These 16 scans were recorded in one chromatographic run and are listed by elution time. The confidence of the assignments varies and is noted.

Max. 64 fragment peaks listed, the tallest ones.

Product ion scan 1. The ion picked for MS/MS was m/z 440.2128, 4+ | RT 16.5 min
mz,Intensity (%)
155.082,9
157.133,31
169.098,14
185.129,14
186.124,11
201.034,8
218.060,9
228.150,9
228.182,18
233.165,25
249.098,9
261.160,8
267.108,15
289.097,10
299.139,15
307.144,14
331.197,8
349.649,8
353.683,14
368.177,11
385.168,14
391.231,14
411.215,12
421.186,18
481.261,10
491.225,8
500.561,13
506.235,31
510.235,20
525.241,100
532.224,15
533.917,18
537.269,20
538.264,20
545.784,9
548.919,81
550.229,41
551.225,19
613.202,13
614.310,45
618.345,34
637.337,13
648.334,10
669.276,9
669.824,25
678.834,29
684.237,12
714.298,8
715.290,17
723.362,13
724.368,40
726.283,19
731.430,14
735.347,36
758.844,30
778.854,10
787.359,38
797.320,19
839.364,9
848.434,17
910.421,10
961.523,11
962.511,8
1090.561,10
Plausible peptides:
  IAGC[+57.0215]EHELLK[+57.0215]ENC[+57.0215]K [0.75]
Fragment ions: 307.144 -> y2+ | 421.186 -> y3+ | 550.229 -> y4+ | 735.347 -> y5+ | 368.177 -> y5++ | 848.434 -> y6+ | 961.523 -> y7+ | 481.261 -> y7++ | 1090.561 -> y8+ | 545.784 -> y8++ | 614.310 -> y9++ | 678.834 -> y10++ | 758.844 -> y11++ | 506.235 -> y11+++ | 787.359 -> y12++ | 525.241 -> y12+++ | 548.919 -> y13+++ | 185.129 -> b2+ | 797.320 -> b7+ | 532.224 -> y4-H2O+ | 267.108 -> y4-NH3++ | 537.269 -> y8-NH3++ | 669.824 -> y10-H2O++ | 778.854 -> y12-NH3++ | 157.133 -> a2+ | 218.060 -> GC[+57.0215] internal | 289.097 -> AGC[+57.0215] internal

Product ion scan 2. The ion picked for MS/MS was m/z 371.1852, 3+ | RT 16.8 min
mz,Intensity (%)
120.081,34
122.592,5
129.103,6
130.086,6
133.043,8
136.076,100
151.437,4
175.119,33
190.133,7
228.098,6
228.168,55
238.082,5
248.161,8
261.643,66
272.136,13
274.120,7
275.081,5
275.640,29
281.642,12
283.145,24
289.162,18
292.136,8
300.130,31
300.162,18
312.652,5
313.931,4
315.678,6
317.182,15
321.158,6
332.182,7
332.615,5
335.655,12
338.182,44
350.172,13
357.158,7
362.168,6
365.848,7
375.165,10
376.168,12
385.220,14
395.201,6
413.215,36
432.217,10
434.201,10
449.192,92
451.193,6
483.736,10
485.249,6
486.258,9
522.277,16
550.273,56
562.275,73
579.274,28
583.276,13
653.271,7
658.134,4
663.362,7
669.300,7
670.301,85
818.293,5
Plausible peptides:
  [+27.9949]-DRLHLC[+57.0215]NR [0.85]
Calculated monoisotopic mass: 1110.5353 Da
Fragment ions: 175.119 -> y1+ | 289.162 -> y2+ | 449.192 -> y3+ | 562.275 -> y4+ | 281.642 -> y4++ | 350.172 -> y5++ | 300.130 -> b2+ | 413.215 -> b3+ | 550.273 -> b4+ | 275.640 -> b4++ | 663.362 -> b5+ | 332.182 -> b5++ | 395.201 -> b3-H2O+ | 272.136 -> a2+ | 385.220 -> a3+ | 522.277 -> a4+ | 133.043 -> imm(C(cam))

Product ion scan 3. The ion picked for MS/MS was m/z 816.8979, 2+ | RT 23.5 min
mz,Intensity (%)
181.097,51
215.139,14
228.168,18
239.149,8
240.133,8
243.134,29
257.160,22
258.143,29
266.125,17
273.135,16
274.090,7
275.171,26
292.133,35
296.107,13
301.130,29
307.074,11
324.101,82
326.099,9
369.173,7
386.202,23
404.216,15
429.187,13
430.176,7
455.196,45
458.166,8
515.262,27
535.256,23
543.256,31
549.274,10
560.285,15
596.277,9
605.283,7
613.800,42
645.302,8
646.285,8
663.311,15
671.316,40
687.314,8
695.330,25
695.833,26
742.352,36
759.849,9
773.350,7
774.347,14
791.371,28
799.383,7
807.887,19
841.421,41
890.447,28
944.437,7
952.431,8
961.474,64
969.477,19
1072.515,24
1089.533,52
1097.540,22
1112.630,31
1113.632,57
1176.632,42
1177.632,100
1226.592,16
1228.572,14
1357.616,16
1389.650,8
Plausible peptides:
  LEYHQAVQQMEQK as its M+1 isotope [0.99]
Calculated monoisotopic mass: 1630.7773 Da
Fragment ions: 275.171 -> y2+ | 404.216 -> y3+ | 535.256 -> y4+ | 663.311 -> y5+ | 791.371 -> y6+ | 890.447 -> y7+ | 961.474 -> y8+ | 1089.533 -> y9+ | 1226.592 -> y10+ | 613.800 -> y10++ | 1389.650 -> y11+ | 695.330 -> y11++ | 759.849 -> y12++ | 243.134 -> b2+ | 543.256 -> b4+ | 671.316 -> b5+ | 742.352 -> b6+ | 841.421 -> b7+ | 969.477 -> b8+ | 1097.540 -> b9+ | 549.274 -> b9++ | 1228.572 -> b10+ | 1357.616 -> b11+ | 257.160 -> y2-H2O+ | 258.143 -> y2-NH3+ | 386.202 -> y3-H2O+ | 645.302 -> y5-H2O+ | 646.285 -> y5-NH3+ | 773.350 -> y6-H2O+ | 774.347 -> y6-NH3+ | 944.437 -> y8-NH3+ | 1072.515 -> y9-NH3+ | 605.283 -> y10-NH3++ | 215.139 -> a2+ | 515.262 -> a4+ | 807.887 -> precursor-NH3++ | 266.125 -> HQ internal | 273.135 -> YH-CO internal | 301.130 -> YH internal | 429.187 -> YHQ internal | 695.833 -> y11++ isotope

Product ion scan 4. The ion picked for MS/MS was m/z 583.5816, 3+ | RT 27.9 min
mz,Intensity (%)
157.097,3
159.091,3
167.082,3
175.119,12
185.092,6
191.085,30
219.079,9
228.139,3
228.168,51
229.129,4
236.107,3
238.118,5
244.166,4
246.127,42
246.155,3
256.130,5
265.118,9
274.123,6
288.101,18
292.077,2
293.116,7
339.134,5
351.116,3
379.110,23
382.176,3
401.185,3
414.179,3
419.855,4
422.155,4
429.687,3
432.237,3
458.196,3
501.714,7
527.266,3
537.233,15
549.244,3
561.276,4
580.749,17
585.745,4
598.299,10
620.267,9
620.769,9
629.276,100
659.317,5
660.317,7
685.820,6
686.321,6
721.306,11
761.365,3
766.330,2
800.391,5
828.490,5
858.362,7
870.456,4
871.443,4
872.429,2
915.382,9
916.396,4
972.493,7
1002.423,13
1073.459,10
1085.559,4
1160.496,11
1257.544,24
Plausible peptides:
  SMC[+57.0215]IPSASGHC[+57.0215]EWAR [0.99]
Calculated monoisotopic mass: 1747.7229 Da | Cleavage: one end was not made by the enzyme
Fragment ions: 175.119 -> y1+ | 246.155 -> y2+ | 432.237 -> y3+ | 561.276 -> y4+ | 721.306 -> y5+ | 858.362 -> y6+ | 429.687 -> y6++ | 915.382 -> y7+ | 458.196 -> y7++ | 1002.423 -> y8+ | 501.714 -> y8++ | 1073.459 -> y9+ | 537.233 -> y9++ | 1160.496 -> y10+ | 580.749 -> y10++ | 1257.544 -> y11+ | 629.276 -> y11++ | 685.820 -> y12++ | 219.079 -> b2+ | 379.110 -> b3+ | 229.129 -> y2-NH3+ | 620.267 -> y11-H2O++ | 620.769 -> y11-NH3++ | 191.085 -> a2+ | 351.116 -> a3+ | 157.097 -> PS-CO internal | 167.082 -> PS-H2O internal | 185.092 -> PS internal | 238.118 -> PSA-H2O internal | 246.127 -> C[+57.0215]I-CO internal | 256.130 -> PSA internal | 274.123 -> C[+57.0215]I internal | 292.077 -> MC[+57.0215] internal | 159.091 -> imm(W) | 686.321 -> y12++ isotope

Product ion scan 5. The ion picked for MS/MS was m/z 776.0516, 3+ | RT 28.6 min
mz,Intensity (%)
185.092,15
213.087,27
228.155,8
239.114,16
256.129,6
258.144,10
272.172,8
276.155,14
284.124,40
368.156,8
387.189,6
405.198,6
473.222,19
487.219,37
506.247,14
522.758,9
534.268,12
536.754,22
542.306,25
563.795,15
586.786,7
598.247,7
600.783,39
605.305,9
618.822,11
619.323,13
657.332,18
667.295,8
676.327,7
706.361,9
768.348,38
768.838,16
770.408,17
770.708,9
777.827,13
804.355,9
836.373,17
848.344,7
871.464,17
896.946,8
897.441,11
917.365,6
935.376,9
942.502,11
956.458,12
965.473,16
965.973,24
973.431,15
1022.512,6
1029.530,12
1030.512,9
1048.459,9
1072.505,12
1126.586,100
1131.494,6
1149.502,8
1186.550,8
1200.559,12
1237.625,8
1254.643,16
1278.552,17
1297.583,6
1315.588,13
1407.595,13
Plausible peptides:
  [+26.0157]-DAALHAAC[+57.0215]HVQPSATLDAAQPR [0.85]
Calculated monoisotopic mass: 2325.1284 Da
Fragment ions: 272.172 -> y2+ | 542.306 -> y5+ | 657.332 -> y6+ | 871.464 -> y8+ | 942.502 -> y9+ | 1029.530 -> y10+ | 1126.586 -> y11+ | 563.795 -> y11++ | 1254.643 -> y12+ | 896.946 -> y17++ | 965.473 -> y18++ | 213.087 -> b2+ | 284.124 -> b3+ | 534.268 -> b5+ | 605.305 -> b6+ | 836.373 -> b8+ | 973.431 -> b9+ | 487.219 -> b9++ | 1072.505 -> b10+ | 536.754 -> b10++ | 1200.559 -> b11+ | 600.783 -> b11++ | 1237.625 -> y12-NH3+ | 618.822 -> y12-H2O++ | 956.458 -> y18-H2O++ | 185.092 -> a2+ | 256.129 -> a3+ | 619.323 -> y12-H2O++ isotope | 897.441 -> y17++ isotope | 965.973 -> y18++ isotope

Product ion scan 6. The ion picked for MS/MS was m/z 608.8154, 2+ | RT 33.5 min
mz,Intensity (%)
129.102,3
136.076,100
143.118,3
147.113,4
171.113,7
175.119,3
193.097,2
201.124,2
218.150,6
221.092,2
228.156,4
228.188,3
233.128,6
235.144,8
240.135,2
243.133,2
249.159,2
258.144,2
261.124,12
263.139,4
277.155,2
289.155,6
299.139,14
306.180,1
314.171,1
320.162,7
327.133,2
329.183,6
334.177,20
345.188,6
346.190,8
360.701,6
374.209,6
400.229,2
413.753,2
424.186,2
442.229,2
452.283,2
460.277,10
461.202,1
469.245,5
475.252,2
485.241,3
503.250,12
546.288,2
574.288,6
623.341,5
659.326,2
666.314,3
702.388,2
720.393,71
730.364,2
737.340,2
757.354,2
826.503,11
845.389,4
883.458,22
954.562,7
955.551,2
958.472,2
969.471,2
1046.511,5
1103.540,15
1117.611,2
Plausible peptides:
  GSILDAMQPQR as its M+1 isotope [0.70]
Fragment ions: 175.119 -> y1+ | 400.229 -> y3+ | 659.326 -> y5+ | 730.364 -> y6+ | 845.389 -> y7+ | 958.472 -> y8+ | 258.144 -> b3+ | 240.135 -> b3-H2O+

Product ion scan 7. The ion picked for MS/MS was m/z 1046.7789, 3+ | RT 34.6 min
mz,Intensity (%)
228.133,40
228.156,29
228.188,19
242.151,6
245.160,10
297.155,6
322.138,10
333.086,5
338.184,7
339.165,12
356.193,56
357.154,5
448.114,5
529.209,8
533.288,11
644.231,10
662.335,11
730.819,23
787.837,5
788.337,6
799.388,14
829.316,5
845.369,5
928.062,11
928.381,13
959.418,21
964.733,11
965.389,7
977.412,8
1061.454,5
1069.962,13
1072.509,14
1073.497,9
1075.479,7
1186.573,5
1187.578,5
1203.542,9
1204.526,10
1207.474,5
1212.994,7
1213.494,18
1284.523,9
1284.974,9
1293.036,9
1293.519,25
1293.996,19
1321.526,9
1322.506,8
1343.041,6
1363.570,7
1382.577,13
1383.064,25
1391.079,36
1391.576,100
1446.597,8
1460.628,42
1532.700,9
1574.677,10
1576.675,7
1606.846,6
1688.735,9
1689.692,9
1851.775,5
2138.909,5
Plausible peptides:
  NLQPVC[+57.0215]GDDGQTYN[+0.9840]NPC[+57.0215]MLC[+57.0215]HENLMR as its M+1 isotope [0.70]
  NLQPVC[+57.0215]GDDGQTYNNPC[+57.0215]MLC[+57.0215]HENLMR as its M+2 isotope [0.10]
  NLQPVC[+57.0215]GDDGQTYNN[+0.9840]PC[+57.0215]MLC[+57.0215]HENLMR as its M+1 isotope [0.05]
  NLQPVC[+57.0215]GDDGQ[+0.9840]TYNNPC[+57.0215]MLC[+57.0215]HENLMR as its M+1 isotope [0.05]
The extra dalton could be deamidation or an isotope peak.
Fragment ions (first sequence): 533.288 -> y4+ | 662.335 -> y5+ | 799.388 -> y6+ | 959.418 -> y7+ | 1072.509 -> y8+ | 1203.542 -> y9+ | 1363.570 -> y10+ | 1460.628 -> y11+ | 730.819 -> y11++ | 1574.677 -> y12+ | 787.837 -> y12++ | 1689.692 -> y13+ | 845.369 -> y13++ | 977.412 -> y15++ | 2138.909 -> y17+ | 1069.962 -> y17++ | 1213.494 -> y20++ | 1293.519 -> y21++ | 1343.041 -> y22++ | 1391.576 -> y23++ | 228.133 -> b2+ | 356.193 -> b3+ | 1061.454 -> y17-NH3++ | 1284.974 -> y21-NH3++ | 1382.577 -> y23-H2O++ | 1383.064 -> y23-NH3++ | 1446.597 -> y24-H2O++ | 338.184 -> b3-H2O+ | 339.165 -> b3-NH3+ | 1293.996 -> b22-H2O++ | 242.151 -> LQ internal | 333.086 -> C[+57.0215]GD internal | 448.114 -> C[+57.0215]GDD internal | 529.209 -> PVC[+57.0215]GD internal | 788.337 -> y12++ isotope

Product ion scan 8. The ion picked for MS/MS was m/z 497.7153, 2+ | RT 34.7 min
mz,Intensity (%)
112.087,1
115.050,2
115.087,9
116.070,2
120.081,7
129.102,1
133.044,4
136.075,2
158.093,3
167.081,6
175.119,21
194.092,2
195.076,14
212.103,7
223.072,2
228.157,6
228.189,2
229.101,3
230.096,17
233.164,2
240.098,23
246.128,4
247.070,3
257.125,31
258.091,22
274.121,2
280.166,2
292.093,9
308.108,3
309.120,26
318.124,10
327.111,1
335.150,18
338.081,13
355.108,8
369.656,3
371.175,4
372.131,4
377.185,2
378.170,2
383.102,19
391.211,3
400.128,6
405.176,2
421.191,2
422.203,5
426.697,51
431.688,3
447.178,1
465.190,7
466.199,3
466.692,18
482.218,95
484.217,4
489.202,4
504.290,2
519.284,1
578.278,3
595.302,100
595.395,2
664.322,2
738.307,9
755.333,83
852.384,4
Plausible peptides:
  [+27.9949]-NPC[+57.0215]IFC[+57.0215]R [0.85]
Calculated monoisotopic mass: 993.4161 Da
Fragment ions: 175.119 -> y1+ | 335.150 -> y2+ | 482.218 -> y3+ | 595.302 -> y4+ | 755.333 -> y5+ | 378.170 -> y5++ | 852.384 -> y6+ | 426.697 -> y6++ | 240.098 -> b2+ | 400.128 -> b3+ | 158.093 -> y1-NH3+ | 318.124 -> y2-NH3+ | 465.190 -> y3-NH3+ | 578.278 -> y4-NH3+ | 738.307 -> y5-NH3+ | 369.656 -> y5-NH3++ | 223.072 -> b2-NH3+ | 383.102 -> b3-NH3+ | 115.050 -> a1+ | 212.103 -> a2+ | 372.131 -> a3+ | 489.202 -> precursor-NH3++ | 230.096 -> PC[+57.0215]-CO internal | 246.128 -> C[+57.0215]I-CO internal | 258.091 -> PC[+57.0215] internal | 274.121 -> C[+57.0215]I internal | 308.108 -> FC[+57.0215] internal | 371.175 -> PC[+57.0215]I internal | 421.191 -> C[+57.0215]IF internal | 112.087 -> imm(R-NH3) | 120.081 -> imm(F) | 133.044 -> imm(C(cam))

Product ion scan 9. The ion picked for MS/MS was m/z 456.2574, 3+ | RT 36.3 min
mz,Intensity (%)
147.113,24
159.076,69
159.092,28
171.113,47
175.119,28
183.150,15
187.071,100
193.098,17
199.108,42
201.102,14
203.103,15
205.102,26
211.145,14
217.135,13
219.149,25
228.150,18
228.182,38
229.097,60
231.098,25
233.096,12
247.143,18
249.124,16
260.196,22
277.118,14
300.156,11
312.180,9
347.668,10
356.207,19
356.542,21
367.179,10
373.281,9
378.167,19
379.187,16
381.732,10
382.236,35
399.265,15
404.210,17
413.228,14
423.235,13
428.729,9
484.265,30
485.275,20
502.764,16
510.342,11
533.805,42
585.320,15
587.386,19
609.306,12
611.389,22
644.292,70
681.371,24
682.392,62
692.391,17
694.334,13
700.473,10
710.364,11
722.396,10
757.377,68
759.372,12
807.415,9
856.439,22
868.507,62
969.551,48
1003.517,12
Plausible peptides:
  GELPTWATHILK as its M+1 isotope [0.99]
Calculated monoisotopic mass: 1364.7452 Da
Fragment ions: 147.113 -> y1+ | 260.196 -> y2+ | 373.281 -> y3+ | 510.342 -> y4+ | 611.389 -> y5+ | 868.507 -> y7+ | 969.551 -> y8+ | 485.275 -> y8++ | 533.805 -> y9++ | 356.207 -> y9+++ | 187.071 -> b2+ | 300.156 -> b3+ | 159.076 -> a2+ | 423.235 -> ATHI internal | 694.334 -> PTWATH internal | 159.092 -> imm(W) | 356.542 -> y9+++ isotope

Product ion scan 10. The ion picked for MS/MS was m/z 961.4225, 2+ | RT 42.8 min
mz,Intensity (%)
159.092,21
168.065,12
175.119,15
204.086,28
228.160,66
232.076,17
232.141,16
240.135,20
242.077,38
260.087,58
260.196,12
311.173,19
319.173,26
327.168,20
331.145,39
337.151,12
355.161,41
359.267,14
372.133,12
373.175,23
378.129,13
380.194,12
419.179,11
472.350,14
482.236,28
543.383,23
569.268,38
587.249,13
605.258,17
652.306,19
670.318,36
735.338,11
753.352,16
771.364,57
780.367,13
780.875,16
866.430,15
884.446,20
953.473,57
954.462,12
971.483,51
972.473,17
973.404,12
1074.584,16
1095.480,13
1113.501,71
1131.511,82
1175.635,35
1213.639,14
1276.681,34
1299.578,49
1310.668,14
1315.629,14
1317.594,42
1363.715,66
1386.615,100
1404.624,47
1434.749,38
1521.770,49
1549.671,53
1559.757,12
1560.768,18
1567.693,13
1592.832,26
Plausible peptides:
  DGSLYS[-18.0106]WC[+57.0215]SLTTSYSGR [0.80]
  DGSLYSWC[+57.0215]S[-18.0106]LTTSYSGR [0.05]
Too few site-determining ions to place the modification firmly.
Fragment ions (first sequence): 175.119 -> y1+ | 232.141 -> y2+ | 319.173 -> y3+ | 482.236 -> y4+ | 569.268 -> y5+ | 670.318 -> y6+ | 771.364 -> y7+ | 884.446 -> y8+ | 971.483 -> y9+ | 1131.511 -> y10+ | 1317.594 -> y11+ | 1386.615 -> y12+ | 1549.671 -> y13+ | 260.087 -> b3+ | 373.175 -> b4+ | 605.258 -> b6+ | 652.306 -> y6-H2O+ | 753.352 -> y7-H2O+ | 866.430 -> y8-H2O+ | 953.473 -> y9-H2O+ | 954.462 -> y9-NH3+ | 1113.501 -> y10-H2O+ | 1299.578 -> y11-H2O+ | 242.077 -> b3-H2O+ | 355.161 -> b4-H2O+ | 587.249 -> b6-H2O+ | 159.092 -> imm(W)

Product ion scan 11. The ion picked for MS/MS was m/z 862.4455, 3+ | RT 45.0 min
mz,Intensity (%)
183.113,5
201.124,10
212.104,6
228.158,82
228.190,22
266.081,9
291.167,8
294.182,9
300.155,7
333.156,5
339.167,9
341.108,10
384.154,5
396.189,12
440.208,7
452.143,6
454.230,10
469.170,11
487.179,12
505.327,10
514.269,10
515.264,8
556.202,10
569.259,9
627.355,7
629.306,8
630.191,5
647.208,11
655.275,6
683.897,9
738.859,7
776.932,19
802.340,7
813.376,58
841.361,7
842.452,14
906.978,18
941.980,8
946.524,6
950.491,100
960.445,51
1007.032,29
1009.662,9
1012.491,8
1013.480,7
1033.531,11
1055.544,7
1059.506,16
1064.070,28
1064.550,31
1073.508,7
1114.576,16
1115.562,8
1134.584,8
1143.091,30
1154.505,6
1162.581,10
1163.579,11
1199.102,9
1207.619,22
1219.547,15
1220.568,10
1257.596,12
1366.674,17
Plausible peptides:
  VAEGTNISEMWQNDLRPLLIER as its M+1 isotope [0.99]
Calculated monoisotopic mass: 2583.3115 Da
Fragment ions: 1009.662 -> y8+ | 505.327 -> y8++ | 683.897 -> y11++ | 776.932 -> y12++ | 842.452 -> y13++ | 906.978 -> y14++ | 950.491 -> y15++ | 1007.032 -> y16++ | 1064.070 -> y17++ | 1114.576 -> y18++ | 1143.091 -> y19++ | 1207.619 -> y20++ | 300.155 -> b3+ | 941.980 -> y15-NH3++ | 1055.544 -> y17-NH3++ | 1134.584 -> y19-NH3++ | 1199.102 -> y20-NH3++ | 339.167 -> b4-H2O+ | 440.208 -> b5-H2O+

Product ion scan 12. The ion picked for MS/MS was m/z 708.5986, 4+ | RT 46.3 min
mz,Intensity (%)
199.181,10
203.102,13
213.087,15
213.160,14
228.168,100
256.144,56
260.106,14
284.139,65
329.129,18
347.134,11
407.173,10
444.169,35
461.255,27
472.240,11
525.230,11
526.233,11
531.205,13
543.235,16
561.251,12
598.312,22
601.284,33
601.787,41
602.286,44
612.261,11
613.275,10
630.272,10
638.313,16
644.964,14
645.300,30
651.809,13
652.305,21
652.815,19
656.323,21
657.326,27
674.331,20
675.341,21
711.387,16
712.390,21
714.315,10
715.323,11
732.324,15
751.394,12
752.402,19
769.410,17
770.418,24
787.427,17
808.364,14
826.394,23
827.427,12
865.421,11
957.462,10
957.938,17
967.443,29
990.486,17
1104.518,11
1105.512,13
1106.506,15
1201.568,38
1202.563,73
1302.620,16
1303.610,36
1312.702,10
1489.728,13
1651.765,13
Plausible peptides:
  TTDGSVLLIPWC[+57.0215]SVTPDYDLHGAWK [0.90]
Calculated monoisotopic mass: 2830.3636 Da | Cleavage: one end was not made by the enzyme
Fragment ions: 461.255 -> y4+ | 598.312 -> y5+ | 711.387 -> y6+ | 1104.518 -> y9+ | 1201.568 -> y10+ | 601.284 -> y10++ | 1302.620 -> y11+ | 651.809 -> y11++ | 203.102 -> b2+ | 561.251 -> b6+ | 674.331 -> b7+ | 787.427 -> b8+ | 957.938 -> y16-NH3++ | 444.169 -> b5-H2O+ | 543.235 -> b6-H2O+ | 656.323 -> b7-H2O+ | 769.410 -> b8-H2O+ | 531.205 -> PWC[+57.0215]S internal | 630.272 -> PWC[+57.0215]SV internal | 601.787 -> y10++ isotope | 602.286 -> y10++ 2nd isotope | 1105.512 -> y9+ isotope | 1106.506 -> y9+ 2nd isotope

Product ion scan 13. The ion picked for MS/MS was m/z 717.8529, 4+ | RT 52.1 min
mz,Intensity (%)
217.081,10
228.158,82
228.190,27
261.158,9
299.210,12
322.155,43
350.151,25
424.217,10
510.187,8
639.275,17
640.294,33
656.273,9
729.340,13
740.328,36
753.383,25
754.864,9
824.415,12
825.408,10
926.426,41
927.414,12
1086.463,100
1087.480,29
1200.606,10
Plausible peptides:
  VGGISEADISEQGVQQALDFALSEYNK [0.60]
Fragment ions: 261.158 -> y2+ | 424.217 -> y3+ | 640.294 -> y5+ | 753.383 -> y6+ | 824.415 -> y7+ | 729.340 -> b8+ | 754.864 -> y13-H2O++

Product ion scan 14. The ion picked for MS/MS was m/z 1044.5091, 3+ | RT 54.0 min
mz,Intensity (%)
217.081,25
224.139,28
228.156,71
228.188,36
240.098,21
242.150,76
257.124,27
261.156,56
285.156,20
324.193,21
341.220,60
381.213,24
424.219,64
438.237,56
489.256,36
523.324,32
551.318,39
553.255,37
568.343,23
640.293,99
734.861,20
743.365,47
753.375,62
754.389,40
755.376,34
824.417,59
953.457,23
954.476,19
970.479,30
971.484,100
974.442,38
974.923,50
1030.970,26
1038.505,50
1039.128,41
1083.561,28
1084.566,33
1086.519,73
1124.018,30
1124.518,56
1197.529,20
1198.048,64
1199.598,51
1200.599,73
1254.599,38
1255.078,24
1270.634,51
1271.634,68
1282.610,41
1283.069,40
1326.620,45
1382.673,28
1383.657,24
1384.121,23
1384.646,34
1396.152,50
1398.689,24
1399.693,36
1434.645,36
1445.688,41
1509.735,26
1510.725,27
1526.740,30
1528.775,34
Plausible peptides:
  QLVGGISEADISEQGVQQALDFALSEYNK with a sodium ion in place of a proton (+21.982 Da); the site is not settled [0.90]
Fragment ions: 261.156 -> y2+ | 424.219 -> y3+ | 553.255 -> y4+ | 640.293 -> y5+ | 753.375 -> y6+ | 824.417 -> y7+ | 971.484 -> y8+ | 1086.519 -> y9+ | 1199.598 -> y10+ | 1270.634 -> y11+ | 1398.689 -> y12+ | 1526.740 -> y13+ | 1282.610 -> y23++ | 1396.152 -> y26++ | 1445.688 -> y27++ | 242.150 -> b2+ | 341.220 -> b3+ | 568.343 -> b6+ | 970.479 -> b10+ | 1083.561 -> b11+ | 1509.735 -> y13-NH3+ | 755.376 -> y13-NH3++ | 224.139 -> b2-H2O+ | 324.193 -> b3-NH3+ | 381.213 -> b4-NH3+ | 438.237 -> b5-NH3+ | 551.318 -> b6-NH3+ | 953.457 -> b10-NH3+ | 1038.505 -> precursor-H2O+++ | 217.081 -> SE internal | 257.124 -> QQ internal | 285.156 -> QGV internal | 1084.566 -> b11+ isotope | 1200.599 -> y10+ isotope | 1271.634 -> y11+ isotope | 1399.693 -> y12+ isotope

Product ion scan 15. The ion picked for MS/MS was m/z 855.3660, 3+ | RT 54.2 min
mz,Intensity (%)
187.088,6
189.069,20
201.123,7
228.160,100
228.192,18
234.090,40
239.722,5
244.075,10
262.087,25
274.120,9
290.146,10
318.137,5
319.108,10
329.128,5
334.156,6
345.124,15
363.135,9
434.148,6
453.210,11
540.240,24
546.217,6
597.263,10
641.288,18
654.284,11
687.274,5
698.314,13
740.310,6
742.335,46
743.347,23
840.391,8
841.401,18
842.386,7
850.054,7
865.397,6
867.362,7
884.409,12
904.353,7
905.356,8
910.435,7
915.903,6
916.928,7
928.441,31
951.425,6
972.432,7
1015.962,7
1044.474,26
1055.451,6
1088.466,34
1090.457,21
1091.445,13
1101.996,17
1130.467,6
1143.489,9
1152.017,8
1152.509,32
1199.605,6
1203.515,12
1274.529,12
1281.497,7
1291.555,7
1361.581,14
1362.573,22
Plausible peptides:
  C[+57.0215]TTDGSLFWISWC[+57.0215]SVTTSYDR + a sodium ion in place of a proton (+21.982 Da) (site open) [0.90]
Fragment ions: 290.146 -> y2+ | 453.210 -> y3+ | 540.240 -> y4+ | 641.288 -> y5+ | 742.335 -> y6+ | 841.401 -> y7+ | 928.441 -> y8+ | 1088.466 -> y9+ | 1274.529 -> y10+ | 1361.581 -> y11+ | 1152.017 -> y19++ | 262.087 -> b2+ | 363.135 -> b3+ | 904.353 -> b8+ | 1203.515 -> b10+ | 910.435 -> y8-H2O+ | 1143.489 -> y19-NH3++ | 244.075 -> b2-H2O+ | 345.124 -> b3-H2O+ | 234.090 -> a2+ | 201.123 -> SL internal | 274.120 -> SW internal | 334.156 -> FW internal | 434.148 -> SWC[+57.0215] internal | 905.356 -> b8+ isotope | 1362.573 -> y11+ isotope

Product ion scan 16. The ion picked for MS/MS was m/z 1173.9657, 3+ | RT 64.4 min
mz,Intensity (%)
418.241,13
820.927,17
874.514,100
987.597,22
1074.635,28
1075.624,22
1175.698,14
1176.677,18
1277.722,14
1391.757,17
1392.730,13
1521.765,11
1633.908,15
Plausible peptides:
  MSLSSFIVNRPFLFFVLEDTTSLPLFVGSVR as its M+1 isotope [0.60]
Fragment ions: 418.241 -> y4+ | 874.514 -> y8+ | 987.597 -> y9+ | 1074.635 -> y10+ | 1175.698 -> y11+ | 1391.757 -> y13+ | 1633.908 -> y15+

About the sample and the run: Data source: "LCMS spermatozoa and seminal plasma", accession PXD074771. The biological material was derived from Equus caballus. Digestion of the proteins employed trypsin. Instrument and fragmentation method: Q Exactive HF, HCD.